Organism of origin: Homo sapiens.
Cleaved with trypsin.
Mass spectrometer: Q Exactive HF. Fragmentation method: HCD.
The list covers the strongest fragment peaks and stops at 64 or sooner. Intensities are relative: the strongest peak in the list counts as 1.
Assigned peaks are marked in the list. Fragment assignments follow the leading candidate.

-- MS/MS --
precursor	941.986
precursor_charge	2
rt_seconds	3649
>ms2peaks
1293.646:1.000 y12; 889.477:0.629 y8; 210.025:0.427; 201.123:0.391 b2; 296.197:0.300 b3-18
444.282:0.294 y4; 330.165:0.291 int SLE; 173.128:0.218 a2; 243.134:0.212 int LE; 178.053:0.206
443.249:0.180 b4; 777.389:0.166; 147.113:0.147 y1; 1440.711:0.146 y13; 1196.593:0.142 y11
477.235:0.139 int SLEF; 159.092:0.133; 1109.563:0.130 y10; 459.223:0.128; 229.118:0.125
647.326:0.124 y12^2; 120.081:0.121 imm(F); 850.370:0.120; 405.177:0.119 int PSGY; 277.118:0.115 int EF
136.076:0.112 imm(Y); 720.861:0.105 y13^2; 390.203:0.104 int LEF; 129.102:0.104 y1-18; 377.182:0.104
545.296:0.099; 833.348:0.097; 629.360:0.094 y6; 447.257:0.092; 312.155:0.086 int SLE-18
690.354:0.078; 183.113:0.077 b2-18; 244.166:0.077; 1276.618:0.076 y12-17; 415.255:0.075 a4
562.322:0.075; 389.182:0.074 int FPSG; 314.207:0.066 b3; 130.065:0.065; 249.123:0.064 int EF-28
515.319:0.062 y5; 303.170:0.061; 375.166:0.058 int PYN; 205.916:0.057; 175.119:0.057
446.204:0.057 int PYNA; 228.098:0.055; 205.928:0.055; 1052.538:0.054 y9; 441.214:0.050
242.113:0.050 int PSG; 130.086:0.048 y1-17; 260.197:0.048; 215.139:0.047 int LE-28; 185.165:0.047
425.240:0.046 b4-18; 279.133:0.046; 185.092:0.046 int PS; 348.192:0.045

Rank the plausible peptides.
LSLEFPSGYPYNAPTVK - very high

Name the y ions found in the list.
y1, y4, y5, y6, y8, y9, y10, y11, y12 and y13.

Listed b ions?
b2, b3 and b4.

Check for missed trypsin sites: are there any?
None present.

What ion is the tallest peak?
At m/z 1293.646 the ion is y12, which denotes the last 12 residues (PSGYPYNAPTVK), charge 1+.